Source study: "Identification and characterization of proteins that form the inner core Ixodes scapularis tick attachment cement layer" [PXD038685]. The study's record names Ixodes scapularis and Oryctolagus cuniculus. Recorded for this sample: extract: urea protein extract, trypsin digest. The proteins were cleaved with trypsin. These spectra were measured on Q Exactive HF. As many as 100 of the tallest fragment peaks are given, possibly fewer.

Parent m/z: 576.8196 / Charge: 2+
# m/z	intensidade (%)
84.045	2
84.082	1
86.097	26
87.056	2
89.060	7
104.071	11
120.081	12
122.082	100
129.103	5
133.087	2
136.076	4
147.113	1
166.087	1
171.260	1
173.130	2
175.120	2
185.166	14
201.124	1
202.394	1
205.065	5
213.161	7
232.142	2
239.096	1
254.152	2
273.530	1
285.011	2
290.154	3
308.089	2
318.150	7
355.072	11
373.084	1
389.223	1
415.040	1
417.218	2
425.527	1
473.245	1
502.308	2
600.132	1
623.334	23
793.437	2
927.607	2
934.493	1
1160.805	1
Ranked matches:
#1 LVM(+15.99)GIPFFGR [confident]
Mods: oxidation on M3; Precursor error: +7.4 ppm; Share of listed intensity explained: 35%; Cleavages seen: 6 of 9; Source protein: Putative chitinase (A0A4D5RBB9); Protein's organism: Ixodes scapularis; Residues whose order the peaks leave open: L1-V2, P6-F8
Peaks accounted for: [(86.097, "imm. L/I"), (120.081, "imm. F"), (175.120, "y1"), (185.166, "a2"), (213.161, "b2"), (232.142, "y2"), (318.150, "internal M(+15.99)GI"), (389.223, "a4"), (417.218, "b4"), (623.334, "y5"), (793.437, "y7")]